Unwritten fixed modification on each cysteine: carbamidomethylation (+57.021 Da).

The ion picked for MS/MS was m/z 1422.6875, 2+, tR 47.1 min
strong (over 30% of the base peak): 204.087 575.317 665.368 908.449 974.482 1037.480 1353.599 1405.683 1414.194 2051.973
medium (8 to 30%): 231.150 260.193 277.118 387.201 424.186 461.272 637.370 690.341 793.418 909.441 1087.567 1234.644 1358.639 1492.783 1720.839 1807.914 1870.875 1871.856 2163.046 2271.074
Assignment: KFEFIQDESGGDKEFLGNLDNNSLK - 0.99
Modified residues: none
Bonds covered: 14 of 24
Taxon: Mus musculus
Precursor neutral mass: 2843.360 Da
Order taken from the database: F2-I5, G10-D12, K13-E14, G17-L19, N22-S23, L24-K25
What each peak is:
260.193 → y2+
277.118 → int. FE
387.201 → b3-H2O+
424.186 → int. FEF
461.272 → y4+
575.317 → y5+
637.370 → a5+
665.368 → b5+
690.341 → y6+
793.418 → b6+
908.449 → b7+
974.482 → y9+
1037.480 → b8+
1087.567 → y10+
1234.644 → y11+
1353.599 → b12+
1358.639 → y24++
1414.194 → precursor-NH3++
1720.839 → y16+
1807.914 → y17+
1870.875 → b16+
2051.973 → y19+

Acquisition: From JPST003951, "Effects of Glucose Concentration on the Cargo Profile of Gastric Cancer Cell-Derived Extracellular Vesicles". Sample: Mus musculus. EVs isolated from conditioned media of GAN-KP cells; proteins analysed by LC-MS/MS on a Q Exactive and searched against SwissProt Mus musculus. Sample conditions: strain: GAN-KP gastric cancer cells; material: extracellular vesicles from conditioned medium. Proteolytic enzyme: trypsin. Acquired on Q Exactive.